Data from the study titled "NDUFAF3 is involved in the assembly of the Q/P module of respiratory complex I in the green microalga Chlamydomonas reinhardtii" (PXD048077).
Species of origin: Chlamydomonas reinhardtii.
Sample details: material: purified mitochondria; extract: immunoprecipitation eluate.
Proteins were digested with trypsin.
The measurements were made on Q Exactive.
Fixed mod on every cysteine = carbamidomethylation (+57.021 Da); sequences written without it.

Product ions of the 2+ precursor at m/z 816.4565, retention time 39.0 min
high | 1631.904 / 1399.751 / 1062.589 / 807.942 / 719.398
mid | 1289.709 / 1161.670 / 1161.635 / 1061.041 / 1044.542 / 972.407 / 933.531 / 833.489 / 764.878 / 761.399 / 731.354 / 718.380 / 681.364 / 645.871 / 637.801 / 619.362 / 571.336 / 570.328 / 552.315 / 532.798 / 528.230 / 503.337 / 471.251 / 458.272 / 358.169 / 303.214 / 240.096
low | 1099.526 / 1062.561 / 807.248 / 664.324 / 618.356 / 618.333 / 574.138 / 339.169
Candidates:
1. LTQQVETLTDSLKR	firm, 99%
Mods: none
Monoisotopic mass: 1630.8890 Da
Mass error: +5.8 ppm
Backbone bonds with an ion: 8 of 13
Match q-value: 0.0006
From protein: GrpE protein homolog (CHLRE_08g370450v5, A8JES1)
Precursor neutral mass: 1630.898 Da
Peaks accounted for:
| m/z | ion |
|---|---|
| 1399.751 | y12-H2O |
| 1062.589 | y9 |
| 1631.904 | precursor |
| 807.942 | precursor-NH3^2 |
| 719.398 | y6 |
| 503.337 | y4 |
| 933.531 | y8 |
| 1289.709 | y11 |
| 358.169 | internal TQQ |
| 458.272 | y8-H2O^2 |
| 681.364 | b6-H2O |
| 1161.635 | y10 |
| 303.214 | y2 |
| 471.251 | b4 |
| 570.328 | b5 |
| 552.315 | b5-H2O |
| 618.356 | y5 |